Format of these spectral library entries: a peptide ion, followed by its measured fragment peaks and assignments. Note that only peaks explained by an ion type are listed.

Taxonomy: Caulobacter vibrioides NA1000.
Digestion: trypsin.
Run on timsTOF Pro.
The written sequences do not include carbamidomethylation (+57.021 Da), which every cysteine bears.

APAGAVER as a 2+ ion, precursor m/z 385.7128
226.117 = 2 [internal PAG]
287.134 = 2 [y2-NH3]
297.151 = 2 [b4]
340.197 = 1 [a5]
357.175 = 3 [internal GAVE]
368.189 = 2 [b5]
376.703 = 1 [precursor-H2O^2]
396.224 = 2 [internal PAGAV]
403.229 = 4 [y3]
474.269 = 6 [y4]
531.288 = 46 [y5]
585.302 = 2 [y6-NH3]
602.325 = 100 [y6]
699.381 = 3 [y7]
How sure: probable

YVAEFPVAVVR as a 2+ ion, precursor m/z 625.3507
235.144 = 41 [a2]
263.139 = 18 [b2]
277.119 = 4 [internal EF]
320.710 = 5 [y6^2]
334.172 = 14 [b3]
348.154 = 3 [internal AEF]
367.232 = 2 [internal PVAV]
427.264 = 2 [y4-NH3]
435.224 = 4 [a4]
444.294 = 4 [y4]
447.223 = 2 [internal VAEF]
463.214 = 9 [b4]
466.299 = 3 [internal PVAVV]
543.365 = 3 [y5]
623.390 = 7 [y6-NH3]
640.415 = 100 [y6]
787.481 = 51 [y7]
916.525 = 26 [y8]
969.560 = 4 [y9-H2O]
987.562 = 79 [y9]
How sure: secure